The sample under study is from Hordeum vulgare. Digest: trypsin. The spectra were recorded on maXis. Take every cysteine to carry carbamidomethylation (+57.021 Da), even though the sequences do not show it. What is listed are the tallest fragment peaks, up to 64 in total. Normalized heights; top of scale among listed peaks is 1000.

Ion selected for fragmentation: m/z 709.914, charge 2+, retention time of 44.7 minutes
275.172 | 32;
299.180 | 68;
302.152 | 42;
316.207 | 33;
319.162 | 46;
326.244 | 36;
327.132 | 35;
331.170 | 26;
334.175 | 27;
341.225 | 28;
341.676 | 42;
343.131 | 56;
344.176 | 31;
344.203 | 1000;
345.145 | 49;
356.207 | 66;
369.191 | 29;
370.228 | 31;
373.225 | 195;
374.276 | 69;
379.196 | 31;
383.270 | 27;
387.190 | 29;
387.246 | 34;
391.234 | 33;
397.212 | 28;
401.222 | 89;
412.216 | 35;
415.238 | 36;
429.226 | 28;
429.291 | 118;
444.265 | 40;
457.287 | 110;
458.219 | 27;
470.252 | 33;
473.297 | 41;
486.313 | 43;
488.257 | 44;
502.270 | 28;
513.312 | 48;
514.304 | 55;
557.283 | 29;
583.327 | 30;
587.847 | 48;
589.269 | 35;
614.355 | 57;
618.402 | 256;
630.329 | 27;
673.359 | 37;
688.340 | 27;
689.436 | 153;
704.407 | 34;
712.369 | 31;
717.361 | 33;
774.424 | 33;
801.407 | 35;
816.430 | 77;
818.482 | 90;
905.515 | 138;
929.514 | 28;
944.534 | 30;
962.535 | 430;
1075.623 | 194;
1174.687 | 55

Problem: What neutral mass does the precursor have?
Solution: Neutral mass = 2 × (m/z − 1.00728) = 1417.813 Da.

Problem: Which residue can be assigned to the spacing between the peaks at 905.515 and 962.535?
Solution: A residue mass of 57.021, that of glycine (G), matches the observed gap of 57.020.

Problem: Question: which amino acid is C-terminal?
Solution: Lysine [K].

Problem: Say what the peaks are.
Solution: 374.276 is y3; 618.402 is y5; 689.436 is y6; 818.482 is y7; 905.515 is y8; 962.535 is y9; 1075.623 is y10; 1174.687 is y11; 587.847 is y11++; 344.203 is b3; 457.287 is b4; 514.304 is b5; 944.534 is y9-H2O; 583.327 is b6-H2O; 712.369 is b7-H2O; 316.207 is a3; 429.291 is a4; 486.313 is a5; 326.244 is int LVI; 345.145 is int GSEA; 373.225 is int PFK; 383.270 is int LVIG; 387.190 is int IGSE; 444.265 is int APFK

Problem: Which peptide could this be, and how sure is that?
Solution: MLVIGSEAPFKVK
Certainty: firm, 99%
Other contenders: none

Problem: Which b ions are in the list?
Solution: b3, b4 and b5.